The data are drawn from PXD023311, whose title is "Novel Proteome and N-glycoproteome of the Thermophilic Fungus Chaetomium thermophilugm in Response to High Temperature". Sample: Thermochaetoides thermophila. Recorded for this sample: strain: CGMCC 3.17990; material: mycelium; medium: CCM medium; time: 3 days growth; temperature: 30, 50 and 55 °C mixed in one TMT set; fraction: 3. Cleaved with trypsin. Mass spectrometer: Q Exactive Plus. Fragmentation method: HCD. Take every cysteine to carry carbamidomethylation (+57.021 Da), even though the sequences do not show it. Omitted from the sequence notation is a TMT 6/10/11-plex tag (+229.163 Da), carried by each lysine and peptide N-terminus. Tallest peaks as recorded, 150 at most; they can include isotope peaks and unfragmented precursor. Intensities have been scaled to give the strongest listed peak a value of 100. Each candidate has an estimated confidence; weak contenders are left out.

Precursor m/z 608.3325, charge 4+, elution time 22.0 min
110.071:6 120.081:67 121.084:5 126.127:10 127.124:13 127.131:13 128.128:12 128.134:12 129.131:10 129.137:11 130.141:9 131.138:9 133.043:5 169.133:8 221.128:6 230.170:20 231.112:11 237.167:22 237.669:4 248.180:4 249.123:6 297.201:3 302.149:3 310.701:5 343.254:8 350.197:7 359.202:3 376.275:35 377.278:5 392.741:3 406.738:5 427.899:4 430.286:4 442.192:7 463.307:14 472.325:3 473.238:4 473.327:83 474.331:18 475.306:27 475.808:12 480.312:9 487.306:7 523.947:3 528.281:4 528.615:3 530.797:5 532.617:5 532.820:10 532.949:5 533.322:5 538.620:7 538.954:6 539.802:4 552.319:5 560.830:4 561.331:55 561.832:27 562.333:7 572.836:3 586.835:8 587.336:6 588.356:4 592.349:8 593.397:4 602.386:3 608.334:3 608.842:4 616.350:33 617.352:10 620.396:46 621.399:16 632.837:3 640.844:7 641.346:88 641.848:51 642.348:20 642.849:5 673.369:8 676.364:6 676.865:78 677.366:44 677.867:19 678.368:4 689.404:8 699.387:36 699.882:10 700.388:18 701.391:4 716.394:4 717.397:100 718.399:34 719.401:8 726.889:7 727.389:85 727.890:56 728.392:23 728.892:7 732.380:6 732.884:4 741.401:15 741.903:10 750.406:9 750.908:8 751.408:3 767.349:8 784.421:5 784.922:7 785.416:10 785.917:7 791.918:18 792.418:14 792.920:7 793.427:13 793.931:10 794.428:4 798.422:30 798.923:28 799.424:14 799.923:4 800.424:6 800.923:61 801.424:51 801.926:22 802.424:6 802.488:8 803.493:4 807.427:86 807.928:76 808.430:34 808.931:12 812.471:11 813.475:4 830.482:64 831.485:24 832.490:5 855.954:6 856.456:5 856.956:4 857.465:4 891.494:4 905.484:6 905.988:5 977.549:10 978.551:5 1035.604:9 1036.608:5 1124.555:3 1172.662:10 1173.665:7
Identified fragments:
ion	m/z
b5	717.397
y7^2+	641.346
y9^2+	727.389
y8^2+	676.865
imm(F)	120.081
b6	830.482
y10^2+	800.923
y9^2+ iso1	727.890
y6^2+	561.331
y7^2+ iso1	641.848
y10^2+ iso1	801.424
y8^2+ iso1	677.366
b5-H2O	699.387
y1	376.275
b5 iso1	718.399
b4	616.350
y6^2+ iso1	561.832
y4^2+	475.306
b6 iso1	831.485
y9^2+ iso2	728.392
y10^2+ iso2	801.926
intact tag	230.170
y7^2+ iso2	642.348
y8^2+ iso2	677.867
y10-H2O^2+	791.918
b5-H2O iso1	700.388
y2	463.307
y10-H2O^2+ iso1	792.418
tag reporter	127.124
y10-H2O^2+ iso3	793.427
tag reporter	127.131
y4^2+ iso1	475.808
tag reporter	128.134
tag reporter	128.128
tag reporter	129.137
internal FT-H2O	231.112
b6-H2O	812.471
b7	977.549
tag reporter	129.131
tag reporter	126.127
y5^2+	532.820
b4 iso1	617.352
tag reporter	131.138
tag reporter	130.141
a5	689.404
y3	592.349
b1	343.254
b5 iso2	719.401
a6	802.488
y9^2+ iso3	728.892
b3	487.306
y10-H2O^2+ iso2	792.920
y6^2+ iso2	562.333
internal FT-CO	221.128
y10^2+ iso3	802.424
internal FT	249.123
y1 iso1	377.278
imm(C(cam))	133.043
b7 iso1	978.551
b6 iso2	832.490
imm(F) iso1	121.084
y5^2+ iso1	533.322
y7^2+ iso3	642.849
y7^3+	427.899
b6-H2O iso1	813.475
y8^2+ iso3	678.368
a4	588.356
a6 iso1	803.493
b2	430.286
b5-H2O iso2	701.391
parent^4+	608.334
y7-NH3^2+	632.837
Assignment: ISGETIFTACGDKESK [0.99]
Modified residues: only the fixed ones
Elemental formula: C97[13C]12H179N22[15N]3O34S
Calculated monoisotopic mass: 2429.3081 Da
Matched intensity: 64%
Bond coverage: 15 of 15
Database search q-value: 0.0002
Precursor neutral mass: 2429.301 Da